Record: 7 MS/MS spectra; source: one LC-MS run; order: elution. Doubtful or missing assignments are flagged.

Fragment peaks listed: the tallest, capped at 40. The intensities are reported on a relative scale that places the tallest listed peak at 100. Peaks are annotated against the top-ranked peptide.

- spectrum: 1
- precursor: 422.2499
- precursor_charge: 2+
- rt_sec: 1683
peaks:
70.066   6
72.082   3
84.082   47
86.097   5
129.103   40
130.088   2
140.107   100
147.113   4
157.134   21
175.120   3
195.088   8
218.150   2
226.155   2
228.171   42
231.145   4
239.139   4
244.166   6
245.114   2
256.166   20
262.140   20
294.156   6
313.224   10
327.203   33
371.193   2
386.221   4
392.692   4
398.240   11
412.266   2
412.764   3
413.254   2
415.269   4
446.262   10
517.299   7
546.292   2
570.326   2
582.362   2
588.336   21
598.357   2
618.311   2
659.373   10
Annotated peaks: imm K-NH3 (84.082), y1-H2O (129.103), y1-NH3 (130.088), y1 (147.113), a1 (157.134), a2 (228.171), b2-NH3 (239.139), y2-NH3 (245.114), b2 (256.166), y2 (262.140), b3 (327.203), int(AK[Propionyl]D) (371.193), b4 (398.240), y3 (446.262), y4 (517.299), y5-H2O (570.326), b5 (582.362), y5 (588.336), y6 (659.373)
Likeliest peptide: K[Propionyl]AAAK[Propionyl]DK
Reliability: leaning
Other candidates: [Propionyl]-KAAAK[Propionyl]DK - doubtful
These differ only in where the modification sits.

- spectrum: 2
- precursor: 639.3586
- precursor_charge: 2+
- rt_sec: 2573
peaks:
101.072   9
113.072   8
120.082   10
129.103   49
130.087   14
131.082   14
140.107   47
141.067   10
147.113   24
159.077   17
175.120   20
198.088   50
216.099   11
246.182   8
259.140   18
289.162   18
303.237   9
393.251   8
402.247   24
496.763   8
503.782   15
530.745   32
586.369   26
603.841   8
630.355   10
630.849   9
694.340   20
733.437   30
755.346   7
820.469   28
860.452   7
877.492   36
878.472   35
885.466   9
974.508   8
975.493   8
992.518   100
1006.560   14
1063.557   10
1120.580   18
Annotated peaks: imm F (120.082), y1-H2O (129.103), y1-NH3 (130.087), a2 (131.082), b2-H2O (141.067), y1 (147.113), b2 (159.077), y2 (246.182), y3 (393.251), y8²⁺ (503.782), y10²⁺ (603.841), parent-H2O²⁺ (630.355), parent-NH3²⁺ (630.849), y6 (694.340), y7-H2O (860.452), y7 (878.472), b8 (885.466), y8 (1006.560)
Likeliest peptide: ASIKK[Propionyl]GEDFVK
Reliability: fairly confident
Other candidates: none found
Modified residues: propionylation on K5
Molecular formula: C58H96N14O18
Theoretical neutral mass: 1276.7027 Da
Matched intensity: 35%
Backbone bonds with an ion: 8 of 10

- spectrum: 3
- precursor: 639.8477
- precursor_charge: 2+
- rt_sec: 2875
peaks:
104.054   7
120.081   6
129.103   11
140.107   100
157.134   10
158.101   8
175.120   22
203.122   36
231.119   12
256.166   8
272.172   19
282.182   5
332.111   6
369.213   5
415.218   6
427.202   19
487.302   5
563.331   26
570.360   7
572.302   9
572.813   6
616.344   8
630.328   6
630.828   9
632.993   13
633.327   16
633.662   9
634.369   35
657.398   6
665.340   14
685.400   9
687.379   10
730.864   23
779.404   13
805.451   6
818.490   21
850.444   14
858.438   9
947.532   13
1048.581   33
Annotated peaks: imm M (104.054), imm F (120.081), y1 (175.120), a2 (203.122), b2 (231.119), int(TEK[Propionyl]) (415.218), y4 (563.331), y5 (634.369), y6 (818.490), y7 (947.532), y8 (1048.581)
Likeliest peptide: MVTEK[Propionyl]AGFK[Propionyl]R
Reliability: fairly confident
Other candidates: none found
Modified residues: propionylation on K5 and propionylation on K9
Molecular formula: C57H95N15O16S
Theoretical neutral mass: 1277.6802 Da
Matched intensity: 36%
Backbone bonds with an ion: 6 of 9

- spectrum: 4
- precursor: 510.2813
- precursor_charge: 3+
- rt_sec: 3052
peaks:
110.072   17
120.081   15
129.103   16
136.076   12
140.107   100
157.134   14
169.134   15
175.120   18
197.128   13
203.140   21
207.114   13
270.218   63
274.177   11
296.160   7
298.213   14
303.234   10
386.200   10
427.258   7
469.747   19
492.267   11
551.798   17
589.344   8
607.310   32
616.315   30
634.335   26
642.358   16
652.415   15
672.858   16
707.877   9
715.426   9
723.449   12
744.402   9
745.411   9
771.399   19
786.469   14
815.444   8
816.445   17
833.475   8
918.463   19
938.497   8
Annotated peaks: imm H (110.072), imm F (120.081), a1 (157.134), y1 (175.120), a2 (270.218), b2 (298.213), y6²⁺ (386.200), b3 (427.258), y8²⁺ (551.798), y9-H2O²⁺ (607.310), y9²⁺ (616.315), y5 (634.335), y10²⁺ (672.858), y6 (771.399), y7 (918.463)
Likeliest peptide: K[Propionyl]IEK[Propionyl]FHSQLMR
Reliability: fairly confident
Other candidates: none found
Modified residues: propionylation on K1 and propionylation on K4
Molecular formula: C69H113N19O18S
Theoretical neutral mass: 1527.8232 Da
Matched intensity: 45%
Backbone bonds with an ion: 7 of 10

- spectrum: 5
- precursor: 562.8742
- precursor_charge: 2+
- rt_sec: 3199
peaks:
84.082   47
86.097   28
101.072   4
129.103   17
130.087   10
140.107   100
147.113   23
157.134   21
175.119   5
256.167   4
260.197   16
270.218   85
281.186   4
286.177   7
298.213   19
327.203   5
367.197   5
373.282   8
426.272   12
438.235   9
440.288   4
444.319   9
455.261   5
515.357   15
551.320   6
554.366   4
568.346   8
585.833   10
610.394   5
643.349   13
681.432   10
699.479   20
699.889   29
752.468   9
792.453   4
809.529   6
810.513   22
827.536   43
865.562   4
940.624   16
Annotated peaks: imm K-NH3 (84.082), imm L/I (86.097), imm Q (101.072), y1-H2O (129.103), y1-NH3 (130.087), y1 (147.113), a1 (157.134), int(K[Propionyl]A) (256.167), y2 (260.197), a2 (270.218), b2-NH3 (281.186), b2 (298.213), int(K[Propionyl]AA) (327.203), y3 (373.282), b3 (426.272), int(K[Propionyl]AAL) (440.288), y4 (444.319), int(QK[Propionyl]AA) (455.261), y5 (515.357), parent-NH3²⁺ (554.366), b4 (610.394), b5 (681.432), y6 (699.479), b6 (752.468), y7-NH3 (810.513), y7 (827.536), y8 (940.624)
Likeliest peptide: K[Propionyl]LQK[Propionyl]AALLK
Reliability: leaning
Other candidates: [Propionyl]-KLQK[Propionyl]AALLK - doubtful
These differ only in where the modification sits.

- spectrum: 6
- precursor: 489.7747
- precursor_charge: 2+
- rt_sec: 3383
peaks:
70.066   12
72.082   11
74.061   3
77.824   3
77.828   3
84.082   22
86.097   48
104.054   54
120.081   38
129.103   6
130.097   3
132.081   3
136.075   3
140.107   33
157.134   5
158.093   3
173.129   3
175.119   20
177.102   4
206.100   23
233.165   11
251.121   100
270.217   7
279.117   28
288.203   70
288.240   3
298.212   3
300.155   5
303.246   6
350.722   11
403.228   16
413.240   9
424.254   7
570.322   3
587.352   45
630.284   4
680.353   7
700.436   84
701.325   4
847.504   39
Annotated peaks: imm L/I (86.097), imm M (104.054), imm F (120.081), y1-NH3 (158.093), y1 (175.119), a2 (251.121), int(LK[Propionyl]-CO) (270.217), b2 (279.117), y2 (288.203), int(LK[Propionyl]) (298.212), int(K[Propionyl]D) (300.155), y5²⁺ (350.722), y3 (403.228), int(LK[Propionyl]D) (413.240), y6²⁺ (424.254), y4-NH3 (570.322), y4 (587.352), y5 (700.436), y6 (847.504)
Likeliest peptide: MFLK[Propionyl]DLR
Reliability: fairly confident
Other candidates: none found
Modified residues: propionylation on K4
Molecular formula: C45H75N11O11S
Theoretical neutral mass: 977.5368 Da
Matched intensity: 77%
Backbone bonds with an ion: 6 of 6

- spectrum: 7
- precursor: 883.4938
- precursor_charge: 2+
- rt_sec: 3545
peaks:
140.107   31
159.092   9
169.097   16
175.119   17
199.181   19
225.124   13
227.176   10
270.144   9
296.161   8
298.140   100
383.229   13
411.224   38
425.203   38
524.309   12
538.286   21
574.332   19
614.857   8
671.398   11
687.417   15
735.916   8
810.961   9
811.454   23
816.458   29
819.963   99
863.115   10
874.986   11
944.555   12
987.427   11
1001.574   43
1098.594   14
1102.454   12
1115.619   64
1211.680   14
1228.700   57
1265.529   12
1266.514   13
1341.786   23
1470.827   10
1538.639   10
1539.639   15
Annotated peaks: none made
Likeliest peptide: no confident match

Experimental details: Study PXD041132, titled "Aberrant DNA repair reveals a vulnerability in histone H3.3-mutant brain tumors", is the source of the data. In terms of species, the sample is from Homo sapiens. Total extracts run on SDS-PAGE; histone and SNAP-H3.3 bands excised, propionylated, trypsin digested, C8 StageTip cleaned; C18 nanoLC 50-min gradient, Q Exactive HF DDA top10. Experimental condition: strain: U2OS; material: cells (histone gel bands from total extract). The digest was prepared with trypsin. Acquisition details: instrument Q Exactive HF, fragmentation HCD.